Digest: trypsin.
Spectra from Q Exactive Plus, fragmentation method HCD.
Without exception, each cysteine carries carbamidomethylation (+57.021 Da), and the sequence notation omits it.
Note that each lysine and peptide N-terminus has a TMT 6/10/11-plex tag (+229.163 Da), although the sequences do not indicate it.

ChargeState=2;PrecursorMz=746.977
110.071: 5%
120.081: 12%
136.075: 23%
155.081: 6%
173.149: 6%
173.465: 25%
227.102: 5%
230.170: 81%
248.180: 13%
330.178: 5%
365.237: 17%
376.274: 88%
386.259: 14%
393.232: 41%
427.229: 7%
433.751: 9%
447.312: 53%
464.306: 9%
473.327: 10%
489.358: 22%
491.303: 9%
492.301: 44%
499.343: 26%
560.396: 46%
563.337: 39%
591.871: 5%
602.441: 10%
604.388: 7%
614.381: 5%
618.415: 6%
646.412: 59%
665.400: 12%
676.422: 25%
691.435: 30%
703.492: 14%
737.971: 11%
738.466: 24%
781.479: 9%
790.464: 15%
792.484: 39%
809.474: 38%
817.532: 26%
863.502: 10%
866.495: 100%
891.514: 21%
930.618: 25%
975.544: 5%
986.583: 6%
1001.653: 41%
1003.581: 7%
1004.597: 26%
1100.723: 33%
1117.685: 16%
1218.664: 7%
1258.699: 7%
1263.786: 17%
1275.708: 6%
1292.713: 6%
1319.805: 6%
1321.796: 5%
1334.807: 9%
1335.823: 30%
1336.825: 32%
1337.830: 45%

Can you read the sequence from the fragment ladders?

Given a precursor m/z of 746.977 and a charge of 2+, the neutral mass equals 1491.939 Da.

In the y series, reading runs from the C-terminus and begins at water plus a proton (19.018):
y1 376.274: +357.256 = K(+229.16)
y2 489.358: +113.084 = L/I
y3 602.441: +113.083 = L/I
y4 703.492: +101.051 = T
y5 817.532: +114.040 = N
y6 930.618: +113.086 = L/I
y7 1001.653: +71.035 = A
y8 1100.723: +99.070 = V
What is left from the last y ion to MH+: 392.22 = Y with the terminal +229.16

b series, read from the N-terminus, beginning at a proton (1.007):
b1 393.232: +392.225 = Y with the terminal +229.16
b2 492.301: +99.069 = V
b3 563.337: +71.036 = A
b4 676.422: +113.085 = L/I
b5 790.464: +114.042 = N
b6 891.514: +101.050 = T
b7 1004.597: +113.083 = L/I
b8 1117.685: +113.088 = L/I
End of the b ladder to MH+ - H2O: 357.25 = K(+229.16)

Matched peptide: YVALNTLLK. Calculated mass: 1491.943 Da. The steps do not tell L from I, so the letters chosen there are not shown by the ladders.

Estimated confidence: 99%
Annotation: y1 at 376.274; tag ion at 230.170; b2 at 492.301; y7 at 1001.653; b1 at 393.232; b3 at 563.337; y8 at 1100.723; b7 at 1004.597; y5 at 817.532; y6 at 930.618; b4 at 676.422; precursor-NH3++ at 738.466; imm(Y) at 136.075; y2 at 489.358; b6 at 891.514; a1 at 365.237; b8 at 1117.685; b5 at 790.464; y4 at 703.492; precursor-H2O++ at 737.971; y3 at 602.441; a2 at 464.306; b7-H2O at 986.583